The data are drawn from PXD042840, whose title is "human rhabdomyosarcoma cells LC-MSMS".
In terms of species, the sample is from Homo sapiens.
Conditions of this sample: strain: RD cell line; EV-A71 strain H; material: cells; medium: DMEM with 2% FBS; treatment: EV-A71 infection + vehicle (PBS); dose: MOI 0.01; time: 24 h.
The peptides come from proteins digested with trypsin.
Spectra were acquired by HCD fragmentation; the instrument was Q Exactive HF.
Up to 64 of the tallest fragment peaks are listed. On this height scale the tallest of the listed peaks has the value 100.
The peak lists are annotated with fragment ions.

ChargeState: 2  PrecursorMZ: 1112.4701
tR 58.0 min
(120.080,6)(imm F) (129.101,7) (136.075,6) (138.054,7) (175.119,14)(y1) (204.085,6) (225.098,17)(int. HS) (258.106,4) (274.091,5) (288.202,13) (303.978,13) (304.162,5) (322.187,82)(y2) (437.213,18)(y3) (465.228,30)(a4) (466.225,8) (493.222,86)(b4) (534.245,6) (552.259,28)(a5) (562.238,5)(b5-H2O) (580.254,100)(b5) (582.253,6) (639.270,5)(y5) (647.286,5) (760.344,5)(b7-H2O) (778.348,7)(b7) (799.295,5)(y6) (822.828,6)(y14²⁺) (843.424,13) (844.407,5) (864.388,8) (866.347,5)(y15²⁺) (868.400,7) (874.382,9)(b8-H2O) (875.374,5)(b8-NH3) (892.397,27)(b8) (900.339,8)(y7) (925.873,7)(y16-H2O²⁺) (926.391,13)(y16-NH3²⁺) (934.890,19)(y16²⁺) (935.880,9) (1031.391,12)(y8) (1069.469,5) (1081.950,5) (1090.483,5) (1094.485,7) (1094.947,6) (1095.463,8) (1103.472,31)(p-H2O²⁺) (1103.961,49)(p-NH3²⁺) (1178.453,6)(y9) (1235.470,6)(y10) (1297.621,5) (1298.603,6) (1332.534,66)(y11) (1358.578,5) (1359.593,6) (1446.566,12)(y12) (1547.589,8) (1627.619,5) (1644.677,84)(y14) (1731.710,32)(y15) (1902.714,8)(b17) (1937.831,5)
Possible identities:
  C(pyrocam)IVHSPTNPGFMTC(cam)SDDFR: 0.70
Neutral mass: 2222.926 Da